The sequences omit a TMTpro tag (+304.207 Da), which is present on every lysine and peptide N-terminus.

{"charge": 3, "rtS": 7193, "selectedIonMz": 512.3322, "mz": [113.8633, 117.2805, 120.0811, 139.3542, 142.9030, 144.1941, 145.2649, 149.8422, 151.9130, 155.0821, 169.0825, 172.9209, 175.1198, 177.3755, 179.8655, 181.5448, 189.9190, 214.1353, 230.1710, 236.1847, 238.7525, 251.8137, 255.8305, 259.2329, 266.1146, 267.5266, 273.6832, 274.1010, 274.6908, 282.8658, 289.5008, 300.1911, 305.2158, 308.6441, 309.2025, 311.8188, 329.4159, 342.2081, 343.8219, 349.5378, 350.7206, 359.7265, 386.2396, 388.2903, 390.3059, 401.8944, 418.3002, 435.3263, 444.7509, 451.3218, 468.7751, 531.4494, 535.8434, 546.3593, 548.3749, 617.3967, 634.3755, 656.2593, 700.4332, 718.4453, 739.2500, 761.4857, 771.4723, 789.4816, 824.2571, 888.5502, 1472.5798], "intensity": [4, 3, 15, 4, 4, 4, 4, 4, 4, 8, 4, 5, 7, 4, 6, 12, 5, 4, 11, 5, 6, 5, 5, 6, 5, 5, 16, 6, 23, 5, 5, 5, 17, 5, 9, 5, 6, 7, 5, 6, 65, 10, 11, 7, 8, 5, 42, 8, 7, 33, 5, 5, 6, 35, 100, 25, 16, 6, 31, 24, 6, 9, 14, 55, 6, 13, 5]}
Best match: LQATAVVPK, 99%
Mods: only the fixed ones | Formula: C58[13C]14H125N13[15N]4O18 | Error: +0.5 ppm | Cleavages seen: 8 of 8 | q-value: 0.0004 | Protein match: Amyloid beta precursor protein binding family B member 1 (Apbb1, Q9QXJ1) | Location: 40-48 | Species: Mus musculus | Precursor neutral mass: 1533.975 Da | Residues whose order the peaks leave open: none
Assignments:
- y2++, 274.6908
- tag ion, 305.2158
- a1, 390.3059
- b1, 418.3002
- y1, 451.3218
- b2, 546.3593
- y2, 548.3749
- b3, 617.3967
- b4-H2O, 700.4332
- b4, 718.4453
- a5, 761.4857
- b5-H2O, 771.4723
- b5, 789.4816
- b6, 888.5502

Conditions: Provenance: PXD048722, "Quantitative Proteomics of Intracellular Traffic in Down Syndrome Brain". The sample originates from Mus musculus. Sample details: strain: Ts65Dn x B6C3F1 offspring; material: cerebral cortex synaptic fraction; extract: Triton-insoluble synaptic fraction. Peptides were generated by digestion with trypsin. For these measurements the instrument was Orbitrap Fusion.